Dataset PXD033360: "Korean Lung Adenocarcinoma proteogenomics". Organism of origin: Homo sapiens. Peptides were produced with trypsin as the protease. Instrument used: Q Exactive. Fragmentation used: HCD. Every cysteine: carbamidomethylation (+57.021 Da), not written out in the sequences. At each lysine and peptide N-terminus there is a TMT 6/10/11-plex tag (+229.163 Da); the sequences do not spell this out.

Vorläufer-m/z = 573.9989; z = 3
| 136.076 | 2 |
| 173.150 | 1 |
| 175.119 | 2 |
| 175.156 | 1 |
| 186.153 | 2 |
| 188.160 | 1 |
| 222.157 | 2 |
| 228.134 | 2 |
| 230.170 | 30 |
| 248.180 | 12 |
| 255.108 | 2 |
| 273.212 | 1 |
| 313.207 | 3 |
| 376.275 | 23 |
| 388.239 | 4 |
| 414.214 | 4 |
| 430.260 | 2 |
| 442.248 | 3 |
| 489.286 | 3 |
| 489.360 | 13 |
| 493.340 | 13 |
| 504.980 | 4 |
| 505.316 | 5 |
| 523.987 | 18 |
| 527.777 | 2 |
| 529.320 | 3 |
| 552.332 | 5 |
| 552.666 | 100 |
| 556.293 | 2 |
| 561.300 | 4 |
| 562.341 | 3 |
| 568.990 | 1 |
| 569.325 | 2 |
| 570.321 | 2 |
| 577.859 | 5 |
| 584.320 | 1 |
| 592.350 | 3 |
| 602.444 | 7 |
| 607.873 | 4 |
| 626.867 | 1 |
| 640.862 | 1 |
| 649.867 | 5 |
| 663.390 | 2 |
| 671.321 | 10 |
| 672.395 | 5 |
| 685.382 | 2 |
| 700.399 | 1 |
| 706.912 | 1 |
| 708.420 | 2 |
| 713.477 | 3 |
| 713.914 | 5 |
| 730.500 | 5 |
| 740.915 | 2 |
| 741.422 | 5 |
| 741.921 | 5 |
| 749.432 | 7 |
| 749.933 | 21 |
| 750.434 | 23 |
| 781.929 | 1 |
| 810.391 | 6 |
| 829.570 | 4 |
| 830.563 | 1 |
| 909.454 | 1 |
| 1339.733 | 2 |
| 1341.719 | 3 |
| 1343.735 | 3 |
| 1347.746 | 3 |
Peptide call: M[Oxidation]ENDRVQLLK
Certainty: very high, 99%
Modified residues: oxidation on M1
Molecular formula: C68[13C]8H132N18[15N]2O22S
Theoretical neutral mass: 1718.9755 Da
Share of listed intensity explained: 53%
Source protein: Guanylate-binding protein 1 (GBP1, P32455)
Position in protein: 535-544
Organism: Homo sapiens
Residues the ladder does not order: N3-D4
Peak assignments: 552.67 -> p-CH4SO 3+ | 230.17 -> intact tag | 376.28 -> y1 | 493.34 -> y6 2+ | 489.36 -> y2 | 671.32 -> b4-CH4SO | 602.44 -> y3 | 672.40 -> y9 2+ | 730.50 -> y4 | 607.87 -> y8 2+ | 829.57 -> y5 | 713.48 -> y4-NH3 | 442.25 -> b2-CH4SO | 663.39 -> y9-H2O 2+ | 556.29 -> b3-CH4SO